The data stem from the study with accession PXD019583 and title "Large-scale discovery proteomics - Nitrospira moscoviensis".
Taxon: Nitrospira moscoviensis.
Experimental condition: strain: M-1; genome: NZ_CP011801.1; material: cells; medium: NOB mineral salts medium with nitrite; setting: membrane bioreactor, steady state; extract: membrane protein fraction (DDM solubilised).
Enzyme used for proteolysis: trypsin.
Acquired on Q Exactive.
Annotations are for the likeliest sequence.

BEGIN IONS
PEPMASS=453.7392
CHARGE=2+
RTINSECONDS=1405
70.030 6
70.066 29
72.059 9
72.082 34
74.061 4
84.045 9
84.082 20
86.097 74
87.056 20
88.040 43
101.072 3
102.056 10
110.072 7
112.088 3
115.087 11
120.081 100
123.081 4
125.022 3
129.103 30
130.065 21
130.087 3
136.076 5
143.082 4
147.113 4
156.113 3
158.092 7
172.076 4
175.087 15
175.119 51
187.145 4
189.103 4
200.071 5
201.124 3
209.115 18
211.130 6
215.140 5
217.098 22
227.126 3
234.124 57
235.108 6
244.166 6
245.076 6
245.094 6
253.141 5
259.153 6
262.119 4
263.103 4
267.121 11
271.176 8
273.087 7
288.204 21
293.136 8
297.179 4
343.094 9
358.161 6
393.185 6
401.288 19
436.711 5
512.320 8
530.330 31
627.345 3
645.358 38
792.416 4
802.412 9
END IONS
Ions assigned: immonium E-H2O at 84.045 | immonium L/I at 86.097 | a1 at 87.056 | immonium D at 88.040 | immonium E at 102.056 | immonium R-NH3 at 112.088 | immonium F at 120.081 | y1-NH3 at 158.092 | y1 at 175.119 | a2 at 234.124 | FD-CO internal at 235.108 | DE internal at 245.076 | b2-NH3 at 245.094 | b2 at 262.119 | FD internal at 263.103 | y2-NH3 at 271.176 | y2 at 288.204 | DEL internal at 358.161 | y3 at 401.288 | y4-H2O at 512.320 | y4 at 530.330 | y5-H2O at 627.345 | y5 at 645.358
Call: NFDELLR (99%)
Modified residues: none; Protein's organism: Nitrospira moscoviensis; Precursor neutral mass: 905.464 Da; Order not shown by the fragments: N1-F2